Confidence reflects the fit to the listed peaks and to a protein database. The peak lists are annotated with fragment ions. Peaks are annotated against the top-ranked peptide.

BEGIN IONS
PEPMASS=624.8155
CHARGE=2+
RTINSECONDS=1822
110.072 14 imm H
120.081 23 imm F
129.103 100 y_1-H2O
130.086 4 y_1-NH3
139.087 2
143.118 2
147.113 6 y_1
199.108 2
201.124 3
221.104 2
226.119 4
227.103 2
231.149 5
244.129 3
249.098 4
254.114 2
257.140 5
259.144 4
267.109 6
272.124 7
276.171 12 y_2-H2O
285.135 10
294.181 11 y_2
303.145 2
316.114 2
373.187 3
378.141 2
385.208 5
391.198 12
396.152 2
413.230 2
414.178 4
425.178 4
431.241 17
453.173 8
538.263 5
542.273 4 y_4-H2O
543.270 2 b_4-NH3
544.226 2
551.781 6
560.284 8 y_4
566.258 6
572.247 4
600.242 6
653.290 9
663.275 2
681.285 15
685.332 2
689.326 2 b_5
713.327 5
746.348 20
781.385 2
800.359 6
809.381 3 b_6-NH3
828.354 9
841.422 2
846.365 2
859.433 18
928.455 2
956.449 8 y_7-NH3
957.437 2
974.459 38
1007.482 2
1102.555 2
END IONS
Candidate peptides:
  KM[+15.9949]QREHEFK, probability 90%
Mods: oxidation on M2
Backbone bonds with an ion: 3 of 8
Precursor neutral mass: 1247.616 Da
Order taken from the database: K1-E5, H6-E7

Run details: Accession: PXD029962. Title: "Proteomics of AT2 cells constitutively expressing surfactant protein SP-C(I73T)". organism=Mus musculus. Sample details: strain: C57BL/6J; material: isolated lung alveolar type 2 cells; genotype: wild type (WT/CreERT). The proteins had been digested by trypsin. The instrument in this experiment was Q Exactive HF; ions were fragmented by HCD.